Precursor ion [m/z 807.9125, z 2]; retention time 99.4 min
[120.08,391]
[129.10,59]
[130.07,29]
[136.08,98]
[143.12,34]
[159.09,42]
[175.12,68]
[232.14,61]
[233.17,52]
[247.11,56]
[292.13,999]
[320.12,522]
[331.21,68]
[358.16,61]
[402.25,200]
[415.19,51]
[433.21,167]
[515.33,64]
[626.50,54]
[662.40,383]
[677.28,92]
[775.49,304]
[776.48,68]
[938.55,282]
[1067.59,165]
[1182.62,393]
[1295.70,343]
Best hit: [+57.0215]-DFLDEYIFLAVGR
Estimated confidence: 55%
Also possible: D[+57.0215]FLDEYIFLAVGR (15%); other (30%)
Peak labels, taking the likeliest candidate:
- 292.13: a2
- 320.12: b2
- 1182.62: y10
- 120.08: F immonium
- 662.40: y6
- 1295.70: y11
- 775.49: y7
- 938.55: y8
- 402.25: y4
- 433.21: b3
- 1067.59: y9
- 136.08: Y immonium
- 677.28: b5
- 175.12: y1
- 331.21: y3
- 515.33: y5
- 358.16: int LDE
- 232.14: y2
- 415.19: b3-H2O

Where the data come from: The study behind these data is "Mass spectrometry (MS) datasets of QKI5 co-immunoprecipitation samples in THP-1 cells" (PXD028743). Sample organism: Homo sapiens. Conditions of this sample: strain: THP-1; material: nuclear lysate; treatment: anti-QKI5 immunoprecipitation. Proteins were proteolysed with trypsin. Precursors were fragmented using HCD; instrument: Q Exactive.